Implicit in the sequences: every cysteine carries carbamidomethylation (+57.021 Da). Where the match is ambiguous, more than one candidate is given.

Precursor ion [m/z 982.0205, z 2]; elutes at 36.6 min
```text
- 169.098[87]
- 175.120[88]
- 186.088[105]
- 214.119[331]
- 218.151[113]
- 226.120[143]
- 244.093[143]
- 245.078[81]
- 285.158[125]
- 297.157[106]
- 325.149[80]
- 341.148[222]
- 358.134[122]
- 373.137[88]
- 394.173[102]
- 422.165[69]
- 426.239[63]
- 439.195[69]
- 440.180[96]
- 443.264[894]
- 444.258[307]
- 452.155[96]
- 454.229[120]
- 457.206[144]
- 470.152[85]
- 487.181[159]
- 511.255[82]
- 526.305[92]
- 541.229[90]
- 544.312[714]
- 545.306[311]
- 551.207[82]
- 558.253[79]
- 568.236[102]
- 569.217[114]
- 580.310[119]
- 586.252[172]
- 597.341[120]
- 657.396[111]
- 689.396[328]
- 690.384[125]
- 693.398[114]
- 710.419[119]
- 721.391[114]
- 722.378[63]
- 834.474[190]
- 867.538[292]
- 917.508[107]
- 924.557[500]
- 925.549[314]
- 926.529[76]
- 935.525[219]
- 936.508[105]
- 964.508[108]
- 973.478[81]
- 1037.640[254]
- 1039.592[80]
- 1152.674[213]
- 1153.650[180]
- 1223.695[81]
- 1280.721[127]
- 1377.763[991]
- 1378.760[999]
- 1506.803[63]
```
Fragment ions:
218.151 → y2 +AK
443.264 → y4 +PQ
544.312 → y5 +T
657.396 → y6 +I
867.538 → y8 +PL
924.557 → y9 +G
1037.640 → y10 +L
1152.674 → y11 +D
1223.695 → y12 +A
1280.721 → y13 +G
689.396 → y14^2 +P
214.119 → b2 +VN
285.158 → b3 +A
457.206 → b5 +GD
586.252 → b6 +Q[Deamidated]
426.239 → y4-17
526.305 → y5-18
325.149 → b4-17
439.195 → b5-18
440.180 → b5-17
568.236 → b6-18
569.217 → b6-17
558.253 → a6
186.088 → int(NA)
226.120 → int(PQ)
244.093 → int(AGD)
245.078 → int(DQ[Deamidated])
297.157 → int(PQA)
341.148 → int(PGAD)
373.137 → int(AGDQ[Deamidated])
454.229 → int(PGADL)
511.255 → int(PGADLG)
Proposed peptide: VNAGDQ[Deamidated]PGADLGPLITPQAK (confidence 99%)
Modified residues: deamidation on Q6
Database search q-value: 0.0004
Source protein: Methylmalonate-semialdehyde/malonate-semialdehyde dehydrogenase [acylating], mitochondrial (ALDH6A1, Q02252)
Residues: 345-364
Neutral mass: 1962.026 Da
Order taken from the database: V1-N2, G4-D5, P13-L14, P17-Q18, A19-K20

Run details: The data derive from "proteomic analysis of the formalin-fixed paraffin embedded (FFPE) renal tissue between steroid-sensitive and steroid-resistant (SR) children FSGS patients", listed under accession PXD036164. In terms of species, the sample is from Homo sapiens. The sample: material: kidney biopsy, formalin-fixed paraffin-embedded; clinical group: focal segmental glomerulosclerosis (children). The digestion used trypsin. Fragment spectra were generated by HCD and measured on Q Exactive HF.